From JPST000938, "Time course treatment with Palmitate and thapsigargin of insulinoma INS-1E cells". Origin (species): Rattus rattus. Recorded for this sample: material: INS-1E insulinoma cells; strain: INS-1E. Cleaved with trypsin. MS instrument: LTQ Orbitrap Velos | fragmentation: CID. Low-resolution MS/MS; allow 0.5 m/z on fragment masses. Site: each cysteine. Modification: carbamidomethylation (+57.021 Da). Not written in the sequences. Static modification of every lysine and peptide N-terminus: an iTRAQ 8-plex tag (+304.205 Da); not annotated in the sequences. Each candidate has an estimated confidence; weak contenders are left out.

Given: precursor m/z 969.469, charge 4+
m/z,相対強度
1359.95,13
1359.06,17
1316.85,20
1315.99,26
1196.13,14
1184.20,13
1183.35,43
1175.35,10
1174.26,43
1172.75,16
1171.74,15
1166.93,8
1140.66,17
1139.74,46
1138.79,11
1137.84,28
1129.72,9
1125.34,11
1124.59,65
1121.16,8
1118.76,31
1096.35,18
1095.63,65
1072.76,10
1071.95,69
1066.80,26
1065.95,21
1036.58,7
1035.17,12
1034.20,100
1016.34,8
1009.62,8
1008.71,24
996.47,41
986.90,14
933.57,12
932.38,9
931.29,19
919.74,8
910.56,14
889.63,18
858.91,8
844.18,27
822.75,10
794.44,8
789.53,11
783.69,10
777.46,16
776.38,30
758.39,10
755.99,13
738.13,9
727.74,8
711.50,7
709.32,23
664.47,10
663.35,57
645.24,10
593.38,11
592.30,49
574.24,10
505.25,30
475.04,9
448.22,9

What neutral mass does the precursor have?
By the relation M = (m/z − 1.00728) × 4, M is 3873.847 Da.

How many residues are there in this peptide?
Length: 32 residues.

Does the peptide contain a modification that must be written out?
No modification to report.

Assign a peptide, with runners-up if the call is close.
- HVTYLGCHSDLVTDLDFSPFDDFLLASGSADR (0.99)

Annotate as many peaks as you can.
  1034.20 b24³⁺
  1071.95 b25³⁺
  1124.59 b27³⁺
  663.35 y7
  592.30 y6
  1139.74 b17²⁺
  1174.26 b18-H2O²⁺
  1183.35 b18²⁺
  996.47 b23³⁺
  776.38 y8
  505.25 y5
  844.18 b12²⁺
  1008.71 b15²⁺
  1065.95 b16²⁺
  889.63 y9
  777.46 y8 13C
  755.99 y14²⁺
  593.38 y6 13C
  758.39 y8-H2O
  574.24 y6-H2O
  664.47 y7 13C
  448.22 y4
  738.13 b10²⁺
  794.44 b11²⁺
  1036.58 y10